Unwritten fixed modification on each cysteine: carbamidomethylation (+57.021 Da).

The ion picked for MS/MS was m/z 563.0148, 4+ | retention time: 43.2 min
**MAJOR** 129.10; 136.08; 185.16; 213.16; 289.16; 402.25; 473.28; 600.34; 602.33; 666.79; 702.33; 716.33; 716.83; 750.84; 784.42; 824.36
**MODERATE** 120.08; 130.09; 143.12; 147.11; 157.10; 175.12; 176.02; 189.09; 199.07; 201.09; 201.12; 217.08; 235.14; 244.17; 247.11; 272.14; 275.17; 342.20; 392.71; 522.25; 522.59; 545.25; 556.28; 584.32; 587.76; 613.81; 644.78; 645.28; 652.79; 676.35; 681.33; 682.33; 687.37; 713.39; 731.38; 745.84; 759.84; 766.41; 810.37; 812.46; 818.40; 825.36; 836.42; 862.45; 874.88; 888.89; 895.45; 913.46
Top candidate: WREECRQETGVSEEAINR
Confidence in the match: confident, 99%
Could also be: n/a
Formula: C91H145N31O34S
Theoretical neutral mass: 2248.0291 Da
Error: +0.4 ppm
Neutral mass: 2248.030 Da
Residues whose order the peaks leave open: W1-E8, T9-G10
Fragment assignments: y(1) 175.12; y(2)-NH3 272.14; y(2) 289.16; y(3) 402.25; y(4) 473.28; y(5)-H2O 584.32; b(8)²⁺ 587.76; y(5) 602.33; b(10)²⁺ 666.79; b(11)²⁺ 716.33; b(11)²⁺+i 716.83; b(12)-H2O²⁺ 750.84; b(12)²⁺ 759.84; y(7) 818.40; b(13)²⁺ 824.36; b(14)²⁺ 888.89

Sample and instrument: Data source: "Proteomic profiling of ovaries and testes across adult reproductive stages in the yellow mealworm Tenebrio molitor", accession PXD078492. Species of origin: Tenebrio molitor. Recorded for this sample: material: ovary; time: 1 days post-eclosion. The digestion used trypsin. Fragment spectra were generated by HCD and measured on Q Exactive HF.